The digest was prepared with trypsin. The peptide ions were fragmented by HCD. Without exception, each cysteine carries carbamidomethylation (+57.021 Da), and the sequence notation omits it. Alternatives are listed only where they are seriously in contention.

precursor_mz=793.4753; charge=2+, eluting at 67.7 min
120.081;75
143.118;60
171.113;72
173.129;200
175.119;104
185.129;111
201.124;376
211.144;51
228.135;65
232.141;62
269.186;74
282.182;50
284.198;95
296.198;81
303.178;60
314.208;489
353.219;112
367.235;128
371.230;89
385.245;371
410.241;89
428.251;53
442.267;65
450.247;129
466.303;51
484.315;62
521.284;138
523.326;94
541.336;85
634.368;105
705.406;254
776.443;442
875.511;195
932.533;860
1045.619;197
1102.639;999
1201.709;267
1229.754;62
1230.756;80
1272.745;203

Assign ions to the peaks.
175.119	y1
232.141	y2
303.178	y3
450.247	y4
521.284	y5
634.368	y6
705.406	y7
776.443	y8
875.511	y9
932.533	y10
1045.619	y11
1102.639	y12
1201.709	y13
1272.745	y14
201.124	b2
314.208	b3
385.245	b4
484.315	b5
541.336	b6
296.198	b3-H2O
367.235	b4-H2O
466.303	b5-H2O
523.326	b6-H2O
173.129	a2
143.118	internal AV-CO
171.113	internal AV
185.129	internal IA
228.135	internal AVG
284.198	internal IAV
120.081	Imm-F

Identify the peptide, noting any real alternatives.
1. SLIAVGLGVAALAFAGR, very high

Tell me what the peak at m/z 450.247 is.
For m/z 450.247, the assignment is y4: the last 4 residues (FAGR), charge 1+.

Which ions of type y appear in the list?
y1, y2, y3, y4, y5, y6, y7, y8, y9, y10, y11, y12, y13 and y14.